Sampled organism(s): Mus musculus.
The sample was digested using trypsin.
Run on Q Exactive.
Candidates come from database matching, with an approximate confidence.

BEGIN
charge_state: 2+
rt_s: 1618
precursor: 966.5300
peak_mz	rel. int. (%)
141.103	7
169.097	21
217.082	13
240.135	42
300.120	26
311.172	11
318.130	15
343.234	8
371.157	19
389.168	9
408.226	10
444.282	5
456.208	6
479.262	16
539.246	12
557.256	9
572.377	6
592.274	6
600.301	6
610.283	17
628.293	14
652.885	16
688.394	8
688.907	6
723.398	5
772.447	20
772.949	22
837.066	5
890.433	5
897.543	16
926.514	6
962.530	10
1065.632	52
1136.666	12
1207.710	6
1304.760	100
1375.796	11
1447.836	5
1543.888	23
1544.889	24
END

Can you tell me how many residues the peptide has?
20 amino acid residues.

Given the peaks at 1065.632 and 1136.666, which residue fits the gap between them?
Measured gap 71.034 versus residue mass 71.037: a match to alanine (A).

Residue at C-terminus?
Lysine, symbol K.

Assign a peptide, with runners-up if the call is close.
- SETAPAAPAAPAPVEKTPVK 0.99

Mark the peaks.
141.103 internal AP-28
169.097 internal AP
217.082 b2
240.135 internal APA
300.120 b3-18
311.172 internal APAA
318.130 b3
343.234 y3
371.157 b4-18
389.168 b4
408.226 internal PAAPA
444.282 y4
479.262 internal PAAPAA
539.246 b6-18
557.256 b6
572.377 y5
600.301 a7
610.283 b7-18
628.293 b7
652.885 y13(2+)
772.447 y16(2+)
772.949 y16(2+)+i
897.543 y8
1065.632 y10
1136.666 y11
1207.710 y12
1304.760 y13
1375.796 y14
1543.888 y16
1544.889 y16+i

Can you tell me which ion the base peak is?
The peak at m/z 1304.760 comes from y13, that is, the last 13 residues (PAAPAPVEKTPVK), charge 1+.

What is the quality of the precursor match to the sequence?
The m/z calculates to 966.5255, so the error is +4.7 ppm.

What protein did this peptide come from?
Histone H1.3 (H1-3, P43277), residues 2 to 21.